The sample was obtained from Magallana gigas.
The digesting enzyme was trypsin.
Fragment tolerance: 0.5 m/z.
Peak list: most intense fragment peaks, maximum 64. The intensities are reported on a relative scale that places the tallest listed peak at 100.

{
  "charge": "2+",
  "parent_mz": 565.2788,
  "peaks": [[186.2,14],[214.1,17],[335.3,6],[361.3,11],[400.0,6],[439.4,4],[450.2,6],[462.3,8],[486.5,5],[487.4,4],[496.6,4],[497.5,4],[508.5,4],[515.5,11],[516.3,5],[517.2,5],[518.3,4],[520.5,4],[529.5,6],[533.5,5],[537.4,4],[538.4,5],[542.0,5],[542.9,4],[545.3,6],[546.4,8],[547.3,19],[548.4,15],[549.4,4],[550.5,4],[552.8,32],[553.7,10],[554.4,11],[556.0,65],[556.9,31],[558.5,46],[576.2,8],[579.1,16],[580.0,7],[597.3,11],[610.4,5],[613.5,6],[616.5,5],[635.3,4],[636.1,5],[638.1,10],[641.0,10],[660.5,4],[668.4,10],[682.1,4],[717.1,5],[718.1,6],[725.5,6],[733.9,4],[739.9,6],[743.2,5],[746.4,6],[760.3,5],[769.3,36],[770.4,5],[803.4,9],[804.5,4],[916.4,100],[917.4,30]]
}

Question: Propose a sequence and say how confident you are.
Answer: NVFTASAEYK, 0.99

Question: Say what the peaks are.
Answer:
- a2, 186.2
- b2, 214.1
- b3, 361.3
- y3, 439.4
- b4, 462.3
- parent-H2O^2, 556.0
- y5, 597.3
- y6, 668.4
- y7, 769.3
- y7 13C, 770.4
- b8-NH3, 803.4
- b8-NH3 13C, 804.5
- y8, 916.4
- y8 13C, 917.4

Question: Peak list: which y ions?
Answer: y3, y5, y6, y7 and y8.